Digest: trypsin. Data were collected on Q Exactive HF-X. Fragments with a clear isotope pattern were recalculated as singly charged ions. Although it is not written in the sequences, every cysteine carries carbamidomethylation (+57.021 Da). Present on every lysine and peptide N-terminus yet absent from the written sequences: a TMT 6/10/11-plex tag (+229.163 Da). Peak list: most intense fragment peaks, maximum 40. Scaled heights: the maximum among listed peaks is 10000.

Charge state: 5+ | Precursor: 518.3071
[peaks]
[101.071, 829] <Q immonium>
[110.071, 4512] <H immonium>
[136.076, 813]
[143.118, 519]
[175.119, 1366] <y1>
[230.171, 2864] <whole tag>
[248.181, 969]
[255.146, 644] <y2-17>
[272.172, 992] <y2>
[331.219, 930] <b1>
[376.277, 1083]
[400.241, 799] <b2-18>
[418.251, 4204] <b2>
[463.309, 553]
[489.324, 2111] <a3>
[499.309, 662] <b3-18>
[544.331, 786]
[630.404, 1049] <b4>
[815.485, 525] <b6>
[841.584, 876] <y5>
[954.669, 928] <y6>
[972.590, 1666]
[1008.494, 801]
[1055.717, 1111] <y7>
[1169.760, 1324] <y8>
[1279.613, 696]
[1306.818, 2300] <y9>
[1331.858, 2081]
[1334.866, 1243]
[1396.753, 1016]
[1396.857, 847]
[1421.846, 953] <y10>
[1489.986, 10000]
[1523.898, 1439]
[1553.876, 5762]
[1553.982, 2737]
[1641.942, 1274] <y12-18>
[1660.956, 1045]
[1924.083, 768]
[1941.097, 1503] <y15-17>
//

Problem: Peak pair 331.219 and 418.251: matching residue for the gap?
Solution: The match is serine (S): gap 87.032, residue mass 87.032.

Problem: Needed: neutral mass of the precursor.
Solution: 2586.499 Da; that is (m/z − 1.00728) times 5.

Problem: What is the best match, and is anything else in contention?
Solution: TSVIQGIHTDHNTLKLVPR
Confidence in the match: high, 99%
Other candidates: none

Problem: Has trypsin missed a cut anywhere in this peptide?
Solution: The missed-cleavage count is 1, with no cut after K15.

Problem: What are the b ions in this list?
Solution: b1, b2, b4 and b6.